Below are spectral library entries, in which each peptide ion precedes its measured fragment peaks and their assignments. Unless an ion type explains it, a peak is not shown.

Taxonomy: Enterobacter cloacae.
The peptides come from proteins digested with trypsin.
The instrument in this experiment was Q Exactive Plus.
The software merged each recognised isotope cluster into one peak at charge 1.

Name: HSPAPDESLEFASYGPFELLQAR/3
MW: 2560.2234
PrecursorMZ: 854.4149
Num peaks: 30
201.124 5 internal-SL
225.098 6 b2
243.133 5 internal-LE
246.156 6 y2
249.123 8 internal-EF-CO
277.118 13 internal-EF
374.217 8 y3
393.190 8 b4
458.713 8 b9-H2O 2+
600.386 15 y5
729.426 16 y6
734.312 4 b7
803.330 19 b8-H2O
821.340 13 b8
876.500 9 y7
916.427 5 b9-H2O
934.431 18 b9
973.549 63 y8
1012.548 4 y9-H2O
1030.569 100 y9
1045.454 5 b10-H2O
1063.470 70 b10
1193.630 31 y10
1210.540 16 b11
1280.661 33 y11
1281.589 3 b12
1350.599 13 b13-H2O
1368.611 7 b13
1531.684 4 b14
1588.700 4 b15
Match probability: 99%

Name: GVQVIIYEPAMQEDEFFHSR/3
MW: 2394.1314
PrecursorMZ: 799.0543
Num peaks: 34
169.098 4 internal-PA
175.119 5 y1
199.181 9 internal-II-CO
200.140 3 internal-VQ-CO
213.160 3 internal-VI
227.176 6 internal-II
228.135 5 internal-VQ
249.160 5 internal-IY-CO
262.152 5 y2
265.118 3 internal-YE-CO
277.155 5 internal-IY
285.156 33 b3
293.114 5 internal-YE
356.231 3 a4
384.224 14 b4
399.209 7 y3
406.199 3 internal-IYE
428.195 3 internal-PAMQ
497.310 6 b5
546.279 6 y4
693.348 6 y5
738.822 3 y12-NH3 2+
822.390 9 y6
937.418 10 y7
1066.461 13 y8
1177.496 4 y9-NH3
1194.519 16 y9
1325.561 17 y10
1396.598 7 y11
1476.625 3 y12-NH3
1493.649 100 y12
1604.681 9 y13-H2O
1622.690 9 y13
1785.755 10 y14
Match probability: 99%

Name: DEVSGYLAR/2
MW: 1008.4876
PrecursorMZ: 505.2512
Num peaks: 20
72.082 24 immonium V
84.045 5 immonium E-H2O
86.097 23 immonium L/I
88.040 4 a1
102.056 7 immonium E
136.076 6 immonium Y
175.119 18 y1
187.109 4 internal-VS
217.082 44 a2
245.077 65 b2
246.157 3 y2
308.125 4 internal-SGY
342.215 2 y3-NH3
359.240 4 y3
374.216 2 y7-H2O 2+
522.303 6 y4
579.326 36 y5
666.358 100 y6
747.410 3 y7-H2O
765.427 42 y7
Match probability: 99%

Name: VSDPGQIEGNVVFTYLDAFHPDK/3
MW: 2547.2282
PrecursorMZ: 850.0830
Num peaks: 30
187.108 6 b2
213.087 9 internal-DP
283.140 25 internal-PGQ
284.123 12 b3-H2O
302.136 8 b3
359.193 38 y3
396.225 10 internal-PGQI
400.181 5 internal-EGNV
478.243 10 y4-H2O
496.251 20 y4
525.269 7 internal-FTYL
582.293 6 internal-PGQIEG
584.271 19 b6
643.324 16 y5
697.346 18 b7
714.357 25 y6
826.394 8 b8
829.384 50 y7
942.467 53 y8
997.459 24 b10
1096.528 33 b11
1105.532 53 y9
1195.596 8 b12
1206.578 66 y10
1335.639 8 y11-H2O
1353.649 100 y11
1452.716 42 y12
1851.879 14 y16
1964.972 12 y17
2247.115 46 y20
Match probability: 99%